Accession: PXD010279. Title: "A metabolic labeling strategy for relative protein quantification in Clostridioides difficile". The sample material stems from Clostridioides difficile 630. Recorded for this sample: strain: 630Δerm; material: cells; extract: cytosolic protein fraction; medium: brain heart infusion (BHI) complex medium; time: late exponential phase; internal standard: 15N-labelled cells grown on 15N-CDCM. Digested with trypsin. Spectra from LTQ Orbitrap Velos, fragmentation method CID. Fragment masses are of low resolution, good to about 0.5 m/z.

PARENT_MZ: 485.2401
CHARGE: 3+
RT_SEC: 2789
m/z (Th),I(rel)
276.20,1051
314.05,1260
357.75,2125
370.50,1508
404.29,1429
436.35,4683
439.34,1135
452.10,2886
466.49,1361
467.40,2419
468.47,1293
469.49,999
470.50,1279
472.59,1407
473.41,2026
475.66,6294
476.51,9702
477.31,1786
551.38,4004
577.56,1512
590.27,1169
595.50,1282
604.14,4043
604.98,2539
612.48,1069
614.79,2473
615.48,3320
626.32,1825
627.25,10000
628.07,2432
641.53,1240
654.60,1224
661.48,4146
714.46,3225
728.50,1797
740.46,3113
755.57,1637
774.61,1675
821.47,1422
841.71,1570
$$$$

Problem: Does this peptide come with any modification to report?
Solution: No, none to report.

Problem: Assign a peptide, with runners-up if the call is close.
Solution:
1. TAQNPDIYFQTR (high, 99%)

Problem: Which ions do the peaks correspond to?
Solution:
| m/z | ion |
|---|---|
| 276.20 | y2 |
| 357.75 | y5²⁺ |
| 404.29 | y3 |
| 551.38 | y4 |
| 577.56 | y9²⁺ |
| 627.25 | b6 |
| 628.07 | b6 M+1 |
| 641.53 | y10²⁺ |
| 714.46 | y5 |
| 740.46 | b7 |

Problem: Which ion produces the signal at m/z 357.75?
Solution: That's y5²⁺ at m/z 357.75, in other words the last 5 residues (YFQTR), charge 2+.

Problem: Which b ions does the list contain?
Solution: b6 and b7.